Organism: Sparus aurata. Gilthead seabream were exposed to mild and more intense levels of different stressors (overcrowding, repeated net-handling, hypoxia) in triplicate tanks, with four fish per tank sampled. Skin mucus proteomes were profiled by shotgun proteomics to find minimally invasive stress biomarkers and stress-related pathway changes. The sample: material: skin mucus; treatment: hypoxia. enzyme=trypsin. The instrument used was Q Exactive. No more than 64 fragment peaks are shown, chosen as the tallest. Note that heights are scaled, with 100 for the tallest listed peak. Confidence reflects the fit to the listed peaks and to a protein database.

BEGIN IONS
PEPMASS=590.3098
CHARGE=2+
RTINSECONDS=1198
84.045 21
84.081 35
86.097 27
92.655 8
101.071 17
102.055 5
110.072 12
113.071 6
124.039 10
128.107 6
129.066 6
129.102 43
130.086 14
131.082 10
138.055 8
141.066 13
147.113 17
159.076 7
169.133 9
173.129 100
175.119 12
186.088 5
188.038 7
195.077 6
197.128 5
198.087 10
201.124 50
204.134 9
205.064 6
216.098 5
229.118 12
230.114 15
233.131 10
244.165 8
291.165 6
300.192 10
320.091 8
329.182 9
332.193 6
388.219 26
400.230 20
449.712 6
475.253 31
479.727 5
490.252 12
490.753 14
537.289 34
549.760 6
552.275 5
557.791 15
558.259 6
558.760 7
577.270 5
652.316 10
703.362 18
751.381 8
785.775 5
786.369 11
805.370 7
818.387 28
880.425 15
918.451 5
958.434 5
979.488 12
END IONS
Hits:
* TVVEVDHPQR | 99%
PTMs: none | Theoretical neutral mass: 1178.6044 Da | Precursor error: +0.6 ppm | Bonds covered: 7 of 9 | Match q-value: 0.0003 | Protein match: Envoplakin-like (LOC115575925, A0A671U1W8) | Protein positions: 176-185 | Taxon: Sparus aurata | Observed mass: 1178.605 Da | Order not fixed by the main ion series: T1-V2, P8-Q9
Fragment ions:
84.045 → immonium E-H2O
101.071 → immonium Q
102.055 → immonium E
110.072 → immonium H
173.129 → a2
175.119 → y1
201.124 → b2
300.192 → b3
400.230 → y3
490.252 → y8++
490.753 → y8++ isotope
537.289 → y4
652.316 → y5
751.381 → y6
880.425 → y7
979.488 → y8